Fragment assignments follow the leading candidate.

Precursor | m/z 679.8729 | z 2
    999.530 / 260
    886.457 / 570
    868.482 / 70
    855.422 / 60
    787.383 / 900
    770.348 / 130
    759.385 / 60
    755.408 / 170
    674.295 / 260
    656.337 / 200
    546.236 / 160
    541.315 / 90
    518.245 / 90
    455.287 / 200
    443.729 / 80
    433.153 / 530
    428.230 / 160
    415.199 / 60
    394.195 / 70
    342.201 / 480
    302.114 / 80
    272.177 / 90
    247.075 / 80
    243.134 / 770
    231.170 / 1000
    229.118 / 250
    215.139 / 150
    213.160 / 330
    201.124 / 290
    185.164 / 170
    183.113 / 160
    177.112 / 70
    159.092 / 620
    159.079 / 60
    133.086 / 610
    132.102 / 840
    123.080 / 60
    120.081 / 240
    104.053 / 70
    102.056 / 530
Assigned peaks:
  132.10 y1 +L
  231.17 y2 +V
  247.08 b2 +MD
  433.15 b3 +W
  546.24 b4 +L
  674.30 b5 +Q
  787.38 b6 +L
  886.46 b7 +V
  999.53 b8 +L
  213.16 y2-H2O
  342.20 y3-H2O
  455.29 y4-H2O
  770.35 b6-NH3
  518.25 a4
  759.39 a6
  201.12 int(EV-CO)
  215.14 int(LE-CO)
  229.12 int(EV)
  243.13 int(LE)
  302.11 int(DW)
  415.20 int(DWL)
  428.23 int(WLQ)
  541.32 int(WLQL)
  102.06 imm(E)
  104.05 imm(M)
  159.09 imm(W)
Candidates, best first: {"MDWLQLVLEVL": "99%"}
Mods: none
Order not shown by the fragments: M1-D2

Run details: Source organism: Mus musculus. The sample: material: brain. Protease: trypsin. Instrument: Q Exactive.